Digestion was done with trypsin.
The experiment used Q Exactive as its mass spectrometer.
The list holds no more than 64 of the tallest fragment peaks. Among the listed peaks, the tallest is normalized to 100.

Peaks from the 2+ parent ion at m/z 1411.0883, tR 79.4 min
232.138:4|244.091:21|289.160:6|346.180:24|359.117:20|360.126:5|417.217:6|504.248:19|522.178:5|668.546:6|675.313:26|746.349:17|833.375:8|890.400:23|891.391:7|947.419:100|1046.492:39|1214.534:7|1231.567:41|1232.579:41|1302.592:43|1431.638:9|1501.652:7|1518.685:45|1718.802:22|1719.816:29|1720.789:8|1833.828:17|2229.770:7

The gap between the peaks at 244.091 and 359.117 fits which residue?
With a residue mass of 115.027, aspartate (D) matches the gap of 115.026.

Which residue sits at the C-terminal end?
That is arginine (R).

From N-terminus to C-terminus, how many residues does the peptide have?
Residues: 29.

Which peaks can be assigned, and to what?
  232.138 y2 +GR
  289.160 y3 +G
  346.180 y4 +G
  417.217 y5 +A
  504.248 y6 +S
  675.313 y8 +GN
  746.349 y9 +A
  833.375 y10 +S
  890.400 y11 +G
  947.419 y12 +G
  1046.492 y13 +V
  1231.567 y15 +GQ
  1302.592 y16 +A
  1431.638 y17 +E
  1518.685 y18 +S
  1718.802 y20 +SL
  1833.828 y21 +D
  244.091 b2 +NE
  359.117 b3 +D
  522.178 b4 +Y
  1214.534 y15-NH3
  1501.652 y18-NH3
  1232.579 y15 M+1
  1719.816 y20 M+1

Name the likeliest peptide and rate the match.
NEDYSDTYDSLSEAGQVGGSAGNSAGGGR
Confidence in the match: 99%

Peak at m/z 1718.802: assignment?
Ion: y20. m/z: 1718.802. Corresponds to the last 20 residues (SLSEAGQVGGSAGNSAGGGR), charge 1+.